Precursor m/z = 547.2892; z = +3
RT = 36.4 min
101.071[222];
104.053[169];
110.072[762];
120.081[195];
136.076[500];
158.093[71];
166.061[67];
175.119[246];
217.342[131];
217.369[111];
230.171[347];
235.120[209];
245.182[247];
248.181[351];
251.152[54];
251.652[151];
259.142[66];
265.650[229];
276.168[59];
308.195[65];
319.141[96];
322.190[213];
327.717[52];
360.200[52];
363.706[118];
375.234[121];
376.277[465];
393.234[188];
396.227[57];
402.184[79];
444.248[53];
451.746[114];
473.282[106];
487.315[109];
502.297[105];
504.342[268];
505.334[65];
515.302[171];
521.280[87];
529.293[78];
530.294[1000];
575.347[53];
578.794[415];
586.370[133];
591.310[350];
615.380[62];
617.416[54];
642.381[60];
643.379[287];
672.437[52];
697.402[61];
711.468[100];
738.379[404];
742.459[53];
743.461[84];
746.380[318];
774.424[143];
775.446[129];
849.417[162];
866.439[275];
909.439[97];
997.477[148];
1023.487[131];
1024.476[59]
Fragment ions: 101.07 [immonium Q] | 104.05 [immonium M] | 110.07 [immonium H] | 120.08 [immonium F] | 136.08 [immonium Y] | 158.09 [y1-NH3] | 175.12 [y1] | 230.17 [intact tag] | 251.15 [internal HL] | 259.14 [y2-NH3] | 265.65 [b2²⁺] | 276.17 [y2] | 322.19 [b3²⁺] | 375.23 [y3] | 393.23 [b1] | 451.75 [b5²⁺] | 502.30 [a2] | 530.29 [b2] | 591.31 [y5] | 615.38 [a3] | 643.38 [b3] | 738.38 [y6] | 774.42 [b4] | 849.42 [y7-NH3] | 866.44 [y7] | 997.48 [y8]
Candidate: [TMT6plex]-YHLMQFSEVTR 99%
Modifications: a TMT 6/10/11-plex tag on the N-terminus
Chemical formula: C71[13C]4H115N18[15N]O20S
Monoisotopic mass: 1638.8391 Da
Precursor error: +4.1 ppm
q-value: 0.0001
Measured neutral mass: 1638.846 Da
Order taken from the database: S7-E8

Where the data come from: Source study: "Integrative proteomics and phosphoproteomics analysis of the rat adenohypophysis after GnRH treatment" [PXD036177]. The sample was sourced from Rattus norvegicus. Sample conditions: material: adenohypophysis; multiplexed conditions: negative control and GnRH (gonadorelin) treated. Protease for the digest: trypsin. Measured on Q Exactive HF (HCD).